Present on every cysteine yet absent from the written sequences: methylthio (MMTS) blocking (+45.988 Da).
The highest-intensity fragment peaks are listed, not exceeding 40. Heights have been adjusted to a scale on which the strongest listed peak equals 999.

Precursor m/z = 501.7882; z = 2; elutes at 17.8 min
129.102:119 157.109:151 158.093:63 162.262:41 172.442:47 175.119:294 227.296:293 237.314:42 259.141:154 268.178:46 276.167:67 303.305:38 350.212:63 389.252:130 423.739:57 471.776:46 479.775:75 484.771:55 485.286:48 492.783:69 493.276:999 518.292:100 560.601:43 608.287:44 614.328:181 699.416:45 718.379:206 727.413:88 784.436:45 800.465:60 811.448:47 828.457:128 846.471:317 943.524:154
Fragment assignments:
ion	m/z
y1-H2O	157.109
y1-NH3	158.093
y1	175.119
y2-NH3	259.141
b2-NH3	268.178
y2	276.167
y3	389.252
y7 2+	423.739
b4	485.286
p-H2O 2+	492.783
p-NH3 2+	493.276
y4	518.292
b5	614.328
a6	699.416
y6	718.379
b6	727.413
a7	800.465
b7	828.457
y7	846.471
Likeliest peptide: RKAEEITR (very high)
Modified residues: none; Share of listed intensity explained: 74%; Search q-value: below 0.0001; Neutral mass: 1001.562 Da; Order not shown by the fragments: A3-E4

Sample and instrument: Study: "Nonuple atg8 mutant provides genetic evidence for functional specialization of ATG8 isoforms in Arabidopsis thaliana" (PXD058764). The sample was sourced from Arabidopsis thaliana. The sample: strain: Col-0; material: seedlings, 7-day-old; extract: streptavidin pull-down of biotinylated proteins, on-bead trypsin digest. Peptides were generated by digestion with trypsin. Recorded with HCD fragmentation (instrument: Orbitrap Exploris 480).